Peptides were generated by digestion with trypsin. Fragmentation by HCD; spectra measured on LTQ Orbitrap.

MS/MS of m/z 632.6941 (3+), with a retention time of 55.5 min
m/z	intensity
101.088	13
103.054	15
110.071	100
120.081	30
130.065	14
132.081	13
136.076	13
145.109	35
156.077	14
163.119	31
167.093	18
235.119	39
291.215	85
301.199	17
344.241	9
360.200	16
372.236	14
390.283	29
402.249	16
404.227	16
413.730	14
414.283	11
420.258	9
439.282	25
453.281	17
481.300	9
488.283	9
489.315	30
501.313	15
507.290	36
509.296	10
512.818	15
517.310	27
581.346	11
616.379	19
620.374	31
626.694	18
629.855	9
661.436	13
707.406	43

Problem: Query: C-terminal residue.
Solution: Lysine (K).

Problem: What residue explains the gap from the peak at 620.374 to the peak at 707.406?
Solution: Between the peaks lies a gap of 87.032, matching serine (S), for which the residue mass is 87.032.

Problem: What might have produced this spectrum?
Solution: (itraq4)-MIK(itraq4)PFFHSLSEK(itraq4)
Probability: 99%
Next best: none in contention

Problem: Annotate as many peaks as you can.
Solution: {"291.215": "y1 +K(itraq4)", "420.258": "y2 +E", "507.290": "y3 +S", "620.374": "y4 +L", "707.406": "y5 +S", "661.436": "b3 +(itraq4)-MIK(itraq4)", "453.281": "b5++ +PF", "402.249": "y2-H2O", "413.730": "y6-H2O++", "629.855": "b8-H2O++", "626.694": "prec-H2O+++", "110.071": "H immonium", "120.081": "F immonium", "145.109": "intact tag"}

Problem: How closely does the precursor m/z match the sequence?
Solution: Error in ppm: -5.3 (calculated m/z 632.6974).

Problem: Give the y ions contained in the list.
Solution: y1, y2, y3, y4 and y5.

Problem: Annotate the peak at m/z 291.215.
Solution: m/z 291.215: y1, the last residue (K), charge 1+.

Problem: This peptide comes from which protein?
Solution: Thioredoxin (TXN, P10599), residues 37 to 48.